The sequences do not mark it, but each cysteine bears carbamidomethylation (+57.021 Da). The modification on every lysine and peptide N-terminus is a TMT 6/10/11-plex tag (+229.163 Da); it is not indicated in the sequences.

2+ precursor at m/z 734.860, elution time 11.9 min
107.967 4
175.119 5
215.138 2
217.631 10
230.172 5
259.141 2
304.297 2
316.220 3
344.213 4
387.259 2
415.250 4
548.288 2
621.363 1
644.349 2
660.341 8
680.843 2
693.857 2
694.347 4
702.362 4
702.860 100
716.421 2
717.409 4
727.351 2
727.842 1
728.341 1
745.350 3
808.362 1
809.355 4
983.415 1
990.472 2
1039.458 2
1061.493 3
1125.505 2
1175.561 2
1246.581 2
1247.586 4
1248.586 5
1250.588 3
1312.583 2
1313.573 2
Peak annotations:
* 175.119 = y1+
* 230.172 = intact tag
* 259.141 = y2-NH3+
* 316.220 = a1+
* 344.213 = b1+
* 387.259 = a2+
* 415.250 = b2+
* 702.860 = p-CH4SO++
* 745.350 = b5-CH4SO+
* 809.355 = b5+
* 990.472 = y9-CH4SO+
* 1125.505 = y10+
Call: NASM[Oxidation]CPVSTTR 0.90
Mods: oxidation on M4 | Theoretical neutral mass: 1467.7013 Da | Explained intensity: 63% | Bonds covered: 4 of 10 | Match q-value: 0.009 | Taxon: Rattus norvegicus | Precursor neutral mass: 1467.705 Da

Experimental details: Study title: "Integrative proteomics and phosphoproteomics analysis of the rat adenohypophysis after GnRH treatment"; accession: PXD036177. Origin (species): Rattus norvegicus. Experimental condition: material: adenohypophysis; multiplexed conditions: negative control and GnRH (gonadorelin) treated. Enzyme: trypsin. Instrument: Q Exactive HF; fragmentation: HCD.